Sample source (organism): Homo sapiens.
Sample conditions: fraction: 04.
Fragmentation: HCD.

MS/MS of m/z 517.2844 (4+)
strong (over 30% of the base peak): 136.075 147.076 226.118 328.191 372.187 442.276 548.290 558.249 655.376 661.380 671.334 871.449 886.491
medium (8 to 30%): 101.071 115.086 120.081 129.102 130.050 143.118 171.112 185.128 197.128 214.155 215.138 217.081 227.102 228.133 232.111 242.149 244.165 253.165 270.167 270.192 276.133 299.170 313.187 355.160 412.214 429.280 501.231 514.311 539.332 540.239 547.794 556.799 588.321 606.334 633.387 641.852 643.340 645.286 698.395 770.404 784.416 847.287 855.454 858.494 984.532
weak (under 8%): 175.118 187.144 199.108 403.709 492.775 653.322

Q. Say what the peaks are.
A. 244.17 is y2, 429.28 is y4, 655.38 is y6, 328.19 is y6++, 770.40 is y7, 871.45 is y8, 984.53 is y9, 492.78 is y9++, 556.80 is y10++, 606.33 is y11++, 641.85 is y12++, 698.40 is y13++, 372.19 is b4, 501.23 is b5, 558.25 is b6, 671.33 is b7, 784.42 is b8, 855.45 is b9, 129.10 is y1-H2O, 547.79 is y10-H2O++, 548.29 is y10-NH3++, 226.12 is b2-H2O, 227.10 is b2-NH3, 355.16 is b4-NH3, 540.24 is b6-H2O, 653.32 is b7-H2O, 643.34 is a7, 143.12 is internal GL-CO, 171.11 is internal GL, 185.13 is internal LA, 187.14 is internal IT-CO, 197.13 is internal IT-H2O, 214.16 is internal QI-CO, 215.14 is internal IT, 217.08 is internal TD, 228.13 is internal VQ, 242.15 is internal QI, 299.17 is internal AVQ, 101.07 is immonium Q

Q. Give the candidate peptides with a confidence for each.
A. KDAGEGLLAVQITDPEGKPK
Match confidence: firm, 99%
Next best: none

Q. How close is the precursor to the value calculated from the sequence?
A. The expected m/z is 517.2837, making the error +1.4 ppm.

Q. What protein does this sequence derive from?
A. Filamin-A (FLNA, P21333), residues 1573 to 1592.